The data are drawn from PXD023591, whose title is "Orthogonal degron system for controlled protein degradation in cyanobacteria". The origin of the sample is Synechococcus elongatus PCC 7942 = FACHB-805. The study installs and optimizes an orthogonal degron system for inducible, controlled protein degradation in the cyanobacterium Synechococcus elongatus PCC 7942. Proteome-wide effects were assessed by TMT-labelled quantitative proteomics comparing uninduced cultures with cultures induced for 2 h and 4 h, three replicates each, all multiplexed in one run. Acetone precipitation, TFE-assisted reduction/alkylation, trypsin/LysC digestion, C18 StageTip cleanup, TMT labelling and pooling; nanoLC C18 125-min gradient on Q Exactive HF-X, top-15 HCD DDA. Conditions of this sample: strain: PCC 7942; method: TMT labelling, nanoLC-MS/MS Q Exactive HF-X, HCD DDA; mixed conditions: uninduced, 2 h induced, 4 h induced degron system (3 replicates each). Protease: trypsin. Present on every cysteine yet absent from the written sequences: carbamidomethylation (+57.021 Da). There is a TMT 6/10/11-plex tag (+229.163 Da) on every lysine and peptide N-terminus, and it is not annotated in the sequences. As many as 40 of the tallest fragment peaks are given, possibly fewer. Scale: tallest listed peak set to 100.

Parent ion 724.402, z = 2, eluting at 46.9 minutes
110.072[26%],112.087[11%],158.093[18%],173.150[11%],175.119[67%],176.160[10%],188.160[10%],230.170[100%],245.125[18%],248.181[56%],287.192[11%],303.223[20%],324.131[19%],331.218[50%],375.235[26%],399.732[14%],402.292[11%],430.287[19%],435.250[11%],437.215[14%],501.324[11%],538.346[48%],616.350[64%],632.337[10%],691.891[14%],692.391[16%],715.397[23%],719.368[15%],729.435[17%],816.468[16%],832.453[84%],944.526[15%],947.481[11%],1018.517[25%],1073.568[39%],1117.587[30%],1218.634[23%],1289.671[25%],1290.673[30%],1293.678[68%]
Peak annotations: 112.09 is imm R-17, 158.09 is y(1)-17, 175.12 is y(1), 230.17 is tag ion, 245.13 is y(2)-17, 303.22 is a(1), 331.22 is b(1), 375.24 is y(3), 402.29 is a(2), 430.29 is b(2), 501.32 is b(3), 616.35 is b(4), 632.34 is y(6), 715.40 is parent-18(2+), 719.37 is y(7), 729.44 is b(5), 816.47 is b(6), 832.45 is y(8), 944.53 is b(8), 947.48 is y(9), 1018.52 is y(10), 1073.57 is b(9), 1117.59 is y(11)
Sequence: TVADLSAGEISR
Conf.: 99%
Modifications: only the fixed ones; Formula: C58[13C]4H107N16[15N]O22; Calculated mass: 1446.7881 Da; Explained intensity: 63%; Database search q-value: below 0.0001; Precursor neutral mass: 1446.789 Da; Stretches of unproven order: A7-G8, I10-S11